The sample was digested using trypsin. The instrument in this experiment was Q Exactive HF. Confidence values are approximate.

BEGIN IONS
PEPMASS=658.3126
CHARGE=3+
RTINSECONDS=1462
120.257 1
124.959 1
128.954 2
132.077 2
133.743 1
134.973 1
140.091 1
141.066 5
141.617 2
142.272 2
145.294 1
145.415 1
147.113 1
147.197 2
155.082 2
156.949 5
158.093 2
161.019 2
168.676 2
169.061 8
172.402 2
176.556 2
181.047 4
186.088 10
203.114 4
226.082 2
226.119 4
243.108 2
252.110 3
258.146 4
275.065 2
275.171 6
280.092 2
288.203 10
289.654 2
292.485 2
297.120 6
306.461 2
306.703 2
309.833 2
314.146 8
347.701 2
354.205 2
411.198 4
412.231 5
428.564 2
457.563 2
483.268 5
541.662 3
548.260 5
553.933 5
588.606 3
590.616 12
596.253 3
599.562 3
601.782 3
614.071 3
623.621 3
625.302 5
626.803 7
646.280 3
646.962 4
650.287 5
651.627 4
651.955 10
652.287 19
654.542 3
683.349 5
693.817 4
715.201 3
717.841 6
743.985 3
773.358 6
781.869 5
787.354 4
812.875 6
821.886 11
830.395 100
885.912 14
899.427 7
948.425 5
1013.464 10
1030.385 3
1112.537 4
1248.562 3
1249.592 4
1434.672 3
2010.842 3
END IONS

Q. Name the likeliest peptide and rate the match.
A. ANQPQNAHVNSEAEAHQK
Match confidence: 99%

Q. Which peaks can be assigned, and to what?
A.
147.11 → y1
158.09 → a2
169.06 → b2-NH3
186.09 → b2
226.12 → int(QP)
243.11 → int(NQ)
258.15 → y2-NH3
275.17 → y2
297.12 → b3-NH3
314.15 → b3
411.20 → b4
412.23 → y3
483.27 → y4
548.26 → y10-NH3²⁺
553.93 → y15³⁺
625.30 → y11²⁺
683.35 → y6
717.84 → y13²⁺
773.36 → y14-NH3²⁺
781.87 → y14²⁺
821.89 → y15-NH3²⁺
830.40 → y15²⁺
885.91 → y16-NH3²⁺
899.43 → y8
1013.46 → y9
1112.54 → y10
1249.59 → y11
1434.67 → y13